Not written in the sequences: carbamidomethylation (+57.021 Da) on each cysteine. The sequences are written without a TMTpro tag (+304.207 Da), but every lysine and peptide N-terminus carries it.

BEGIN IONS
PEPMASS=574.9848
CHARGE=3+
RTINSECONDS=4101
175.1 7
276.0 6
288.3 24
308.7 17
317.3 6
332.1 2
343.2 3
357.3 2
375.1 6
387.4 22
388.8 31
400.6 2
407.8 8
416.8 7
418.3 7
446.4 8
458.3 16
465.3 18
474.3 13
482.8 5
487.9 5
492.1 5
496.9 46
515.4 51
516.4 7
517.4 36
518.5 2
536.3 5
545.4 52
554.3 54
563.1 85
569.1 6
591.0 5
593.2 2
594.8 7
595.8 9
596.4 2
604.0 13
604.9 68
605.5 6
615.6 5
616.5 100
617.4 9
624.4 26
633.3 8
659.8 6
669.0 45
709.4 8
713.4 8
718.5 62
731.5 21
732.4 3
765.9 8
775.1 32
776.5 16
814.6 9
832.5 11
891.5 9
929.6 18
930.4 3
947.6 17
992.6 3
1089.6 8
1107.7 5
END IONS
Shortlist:
1) IVVCDTDTGAVLR	secure
Modified residues: only the fixed ones | Molecular formula: C67[13C]7H128N18[15N]2O24S | Explained intensity: 83% | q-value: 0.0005 | From protein: Sugar kinase (DEJ50_23085, A0A5P2D6U3) | Protein positions: 16-28 | Taxon: Streptomyces venezuelae | Order not shown by the fragments: V3-C4
Peak labels:
- y1, 175.1
- y2, 288.3
- y6++, 308.7
- y3, 387.4
- b4++, 388.8
- y8-H2O++, 407.8
- y8++, 416.8
- b1, 418.3
- b5++, 446.4
- y4, 458.3
- y9-H2O++, 465.3
- y9++, 474.3
- b6-H2O++, 487.9
- b6++, 496.9
- y5, 515.4
- y5 isotope, 516.4
- b2, 517.4
- b2 isotope, 518.5
- b7-H2O++ or y10-H2O++, 545.4
- y10++ or b7++, 554.3
- parent-H2O+++, 569.1
- y11-H2O++, 594.8
- y11++, 604.0
- b8++, 604.9
- b3 or y6, 616.5
- b9-H2O++, 624.4
- b9++, 633.3
- b10++, 669.0
- b11-H2O++, 709.4
- y7-H2O, 713.4
- b11++, 718.5
- y7, 731.5
- y7 isotope, 732.4
- b12-H2O++, 765.9
- b12++, 775.1
- b4, 776.5
- y8, 832.5
- b5, 891.5
- y9-H2O, 929.6
- y9-H2O isotope, 930.4
- y9, 947.6
- b6, 992.6

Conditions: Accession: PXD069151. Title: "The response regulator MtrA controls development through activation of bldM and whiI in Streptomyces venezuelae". The biological material was derived from Streptomyces venezuelae. Recorded for this sample: strain: NRRL B-65442; material: mycelium from agar colonies; time: 5 days; mixed channels: wild type and mtrA deletion, each on MYM agar and R2YE agar; genome: NZ_CP018074.1. enzyme=trypsin. Data were collected with CID fragmentation on Orbitrap Eclipse. Fragment masses are of low resolution, good to about 0.5 m/z.